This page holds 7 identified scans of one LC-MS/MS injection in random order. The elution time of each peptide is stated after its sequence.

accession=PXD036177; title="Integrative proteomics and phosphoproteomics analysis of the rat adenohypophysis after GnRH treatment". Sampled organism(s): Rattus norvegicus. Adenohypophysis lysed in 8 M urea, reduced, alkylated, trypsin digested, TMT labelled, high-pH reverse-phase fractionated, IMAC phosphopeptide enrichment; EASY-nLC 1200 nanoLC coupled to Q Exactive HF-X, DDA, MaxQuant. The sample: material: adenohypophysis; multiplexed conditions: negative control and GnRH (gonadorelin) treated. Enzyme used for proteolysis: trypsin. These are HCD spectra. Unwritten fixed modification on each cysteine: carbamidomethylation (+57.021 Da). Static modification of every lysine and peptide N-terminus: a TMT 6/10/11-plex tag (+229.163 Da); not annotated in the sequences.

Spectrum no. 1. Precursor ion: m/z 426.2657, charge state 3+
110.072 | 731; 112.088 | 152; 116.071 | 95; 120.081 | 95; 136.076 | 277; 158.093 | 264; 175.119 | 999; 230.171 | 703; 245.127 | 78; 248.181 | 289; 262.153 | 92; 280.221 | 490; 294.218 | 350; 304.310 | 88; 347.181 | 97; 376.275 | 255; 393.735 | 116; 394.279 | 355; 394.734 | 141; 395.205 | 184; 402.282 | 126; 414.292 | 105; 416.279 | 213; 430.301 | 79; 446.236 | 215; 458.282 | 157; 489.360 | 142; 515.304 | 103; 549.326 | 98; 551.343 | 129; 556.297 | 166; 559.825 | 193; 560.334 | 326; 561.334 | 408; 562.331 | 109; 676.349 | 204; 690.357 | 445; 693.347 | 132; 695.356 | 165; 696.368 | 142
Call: KPFPSSR, probability 0.95
Labelled peaks:
112.088	immonium R-NH3
120.081	immonium F
158.093	y1-NH3
175.119	y1
230.171	tag ion
245.127	y2-NH3
262.153	y2
294.218	b1++
416.279	b3++
446.236	y4
690.357	y6
tR = 19.4 min

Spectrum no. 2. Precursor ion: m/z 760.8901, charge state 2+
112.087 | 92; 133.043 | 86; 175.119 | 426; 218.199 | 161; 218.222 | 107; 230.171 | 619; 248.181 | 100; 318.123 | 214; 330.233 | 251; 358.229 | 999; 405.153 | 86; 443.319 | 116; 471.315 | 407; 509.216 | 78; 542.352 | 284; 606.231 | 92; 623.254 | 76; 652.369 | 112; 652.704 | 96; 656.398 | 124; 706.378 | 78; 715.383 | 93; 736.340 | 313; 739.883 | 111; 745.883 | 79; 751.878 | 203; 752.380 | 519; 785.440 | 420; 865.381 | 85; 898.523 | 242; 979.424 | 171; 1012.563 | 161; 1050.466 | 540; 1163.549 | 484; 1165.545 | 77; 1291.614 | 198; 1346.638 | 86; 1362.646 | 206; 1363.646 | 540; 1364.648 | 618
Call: QIANELNSSCR, probability 0.99
Labelled peaks:
112.087	immonium R-NH3
133.043	immonium C(cam)
175.119	y1
230.171	tag ion
318.123	y2-NH3
330.233	a1
358.229	b1
405.153	y3-NH3
443.319	a2
471.315	b2
509.216	y4
542.352	b3
606.231	y5-NH3
623.254	y5
656.398	b4
736.340	y6
751.878	precursor-H2O++
752.380	precursor-NH3++
785.440	b5
865.381	y7
898.523	b6
979.424	y8
1012.563	b7
1050.466	y9
1163.549	y10
tR = 23.5 min

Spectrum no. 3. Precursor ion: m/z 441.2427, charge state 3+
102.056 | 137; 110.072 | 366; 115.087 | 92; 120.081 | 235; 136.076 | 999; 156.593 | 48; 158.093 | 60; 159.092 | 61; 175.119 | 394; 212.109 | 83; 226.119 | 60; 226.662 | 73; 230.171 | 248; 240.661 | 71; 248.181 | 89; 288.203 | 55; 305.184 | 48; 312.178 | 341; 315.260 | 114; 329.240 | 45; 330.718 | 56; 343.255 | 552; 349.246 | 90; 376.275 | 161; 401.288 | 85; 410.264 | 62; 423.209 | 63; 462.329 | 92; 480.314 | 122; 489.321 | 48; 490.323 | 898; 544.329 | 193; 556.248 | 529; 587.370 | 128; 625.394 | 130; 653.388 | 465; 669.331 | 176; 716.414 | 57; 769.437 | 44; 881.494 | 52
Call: LFYLDEHR, probability 0.99
Labelled peaks:
102.056	immonium E
110.072	immonium H
120.081	immonium F
136.076	immonium Y
156.593	y2++
158.093	y1-NH3
175.119	y1
212.109	y3-H2O++
230.171	tag ion
312.178	y2
315.260	a1
343.255	b1
423.209	y3-H2O
462.329	a2
490.323	b2
556.248	y4
625.394	a3
653.388	b3
669.331	y5
881.494	b5
tR = 38.5 min

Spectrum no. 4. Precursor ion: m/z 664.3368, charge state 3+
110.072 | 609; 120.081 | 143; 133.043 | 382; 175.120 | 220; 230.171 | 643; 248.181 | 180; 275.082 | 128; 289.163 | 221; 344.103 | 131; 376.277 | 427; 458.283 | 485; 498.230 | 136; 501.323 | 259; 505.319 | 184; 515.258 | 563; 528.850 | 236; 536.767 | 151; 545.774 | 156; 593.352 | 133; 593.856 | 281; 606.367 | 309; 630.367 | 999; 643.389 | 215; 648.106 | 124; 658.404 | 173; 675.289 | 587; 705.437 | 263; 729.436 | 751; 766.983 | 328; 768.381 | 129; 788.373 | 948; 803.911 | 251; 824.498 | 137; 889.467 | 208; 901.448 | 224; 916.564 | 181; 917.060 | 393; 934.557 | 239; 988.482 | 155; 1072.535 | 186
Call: TAVEVCNSILCPENR, probability 0.99
Labelled peaks:
133.043	immonium C(cam)
175.120	y1
230.171	tag ion
275.082	internal CN
289.163	y2
498.230	y4-NH3
501.323	b3
515.258	y4
630.367	b4
675.289	y5
729.436	b5
788.373	y6
889.467	b6
988.482	y8
1072.535	b8-H2O
tR = 39.8 min

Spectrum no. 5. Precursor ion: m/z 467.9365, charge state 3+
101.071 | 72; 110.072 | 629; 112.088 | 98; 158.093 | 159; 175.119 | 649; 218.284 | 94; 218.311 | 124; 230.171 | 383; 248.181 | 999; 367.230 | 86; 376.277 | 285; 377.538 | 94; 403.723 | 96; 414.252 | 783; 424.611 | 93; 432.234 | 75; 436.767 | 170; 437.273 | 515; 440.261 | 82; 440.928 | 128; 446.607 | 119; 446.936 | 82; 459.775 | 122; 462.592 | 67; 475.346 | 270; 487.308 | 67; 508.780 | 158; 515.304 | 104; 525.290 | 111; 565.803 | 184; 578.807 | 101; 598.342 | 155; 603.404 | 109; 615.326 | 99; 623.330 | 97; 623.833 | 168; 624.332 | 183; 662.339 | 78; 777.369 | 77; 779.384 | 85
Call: EGVM[Oxidation]HQVK, probability 0.99
Labelled peaks:
101.071	immonium Q
110.072	immonium H
230.171	tag ion
376.277	y1
446.607	precursor-CH4SO+++
475.346	y2
487.308	a3
515.304	b3
598.342	b4-CH4SO
603.404	y3
662.339	b4
tR = 12.8 min

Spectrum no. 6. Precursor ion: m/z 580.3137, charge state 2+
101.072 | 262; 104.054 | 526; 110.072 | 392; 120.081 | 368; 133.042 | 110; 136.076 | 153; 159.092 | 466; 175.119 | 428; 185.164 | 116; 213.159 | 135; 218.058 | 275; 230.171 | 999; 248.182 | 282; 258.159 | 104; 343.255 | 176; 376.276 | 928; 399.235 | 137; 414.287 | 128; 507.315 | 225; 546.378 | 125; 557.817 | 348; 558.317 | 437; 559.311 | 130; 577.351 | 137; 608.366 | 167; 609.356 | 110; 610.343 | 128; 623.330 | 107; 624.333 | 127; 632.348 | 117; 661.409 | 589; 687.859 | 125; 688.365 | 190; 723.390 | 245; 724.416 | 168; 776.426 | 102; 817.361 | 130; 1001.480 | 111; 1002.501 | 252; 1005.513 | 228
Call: LAYFCTR, probability 0.99
Labelled peaks:
120.081	immonium F
133.042	immonium C(cam)
136.076	immonium Y
175.119	y1
230.171	tag ion
258.159	y2-H2O
343.255	b1
414.287	b2
577.351	b3
724.416	b4
817.361	y6
tR = 37.7 min

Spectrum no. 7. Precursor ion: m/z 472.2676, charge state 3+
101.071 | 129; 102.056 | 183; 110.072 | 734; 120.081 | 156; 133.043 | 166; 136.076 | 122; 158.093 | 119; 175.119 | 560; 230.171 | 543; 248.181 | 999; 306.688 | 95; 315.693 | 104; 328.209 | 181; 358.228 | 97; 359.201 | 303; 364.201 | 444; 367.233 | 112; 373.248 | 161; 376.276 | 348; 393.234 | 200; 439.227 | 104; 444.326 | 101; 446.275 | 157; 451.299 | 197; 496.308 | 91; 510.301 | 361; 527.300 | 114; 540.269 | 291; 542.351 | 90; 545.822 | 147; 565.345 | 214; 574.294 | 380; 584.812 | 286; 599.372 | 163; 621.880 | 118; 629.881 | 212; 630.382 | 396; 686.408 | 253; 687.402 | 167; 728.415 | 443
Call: IQAGEISQPSR, probability 0.99
Labelled peaks:
101.071	immonium Q
102.056	immonium E
158.093	y1-NH3
175.119	y1
230.171	tag ion
359.201	y3
542.351	b3
574.294	y5
599.372	b4
728.415	b5
tR = 23.7 min